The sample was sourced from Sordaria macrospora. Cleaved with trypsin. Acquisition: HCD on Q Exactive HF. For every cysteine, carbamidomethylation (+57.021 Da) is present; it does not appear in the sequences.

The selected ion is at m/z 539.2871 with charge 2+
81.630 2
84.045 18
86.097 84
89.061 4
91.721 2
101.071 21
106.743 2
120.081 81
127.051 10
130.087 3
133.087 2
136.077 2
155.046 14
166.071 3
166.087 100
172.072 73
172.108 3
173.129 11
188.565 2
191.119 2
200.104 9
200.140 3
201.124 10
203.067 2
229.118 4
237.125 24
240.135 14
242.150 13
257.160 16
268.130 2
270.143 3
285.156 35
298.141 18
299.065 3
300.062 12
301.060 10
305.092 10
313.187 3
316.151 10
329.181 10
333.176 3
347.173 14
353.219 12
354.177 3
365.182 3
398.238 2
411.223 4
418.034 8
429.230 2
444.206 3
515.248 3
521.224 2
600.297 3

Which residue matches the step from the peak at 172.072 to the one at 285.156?
Between the peaks lies a gap of 113.084, matching leucine or isoleucine (L/I), for which the residue mass is 113.084.

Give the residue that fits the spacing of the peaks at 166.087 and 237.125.
It works out to 71.038, which fits alanine (A) (residue mass 71.037).

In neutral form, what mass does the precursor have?
The m/z less the proton mass (1.00728), all multiplied by 2, is 1076.560 Da.

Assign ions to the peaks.
166.087 y1 +F | 237.125 y2 +A | 365.182 y3 +Q | 172.072 b2 +GN | 285.156 b3 +I | 398.238 b4 +L | 600.297 b6 +DS | 347.173 y3-18 | 155.046 b2-17 | 268.130 b3-17 | 257.160 a3 | 172.108 internal QA-28 | 173.129 internal SL-28 | 200.104 internal QA | 201.124 internal SL | 203.067 internal DS | 229.118 internal LD | 242.150 internal LQ | 298.141 internal LDS-18 | 313.187 internal LQA | 316.151 internal LDS | 329.181 internal SLQ | 84.045 imm. Q-17 | 86.097 imm. L/I | 101.071 imm. Q | 120.081 imm. F

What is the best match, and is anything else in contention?
1. GNILDSLQAF - 99%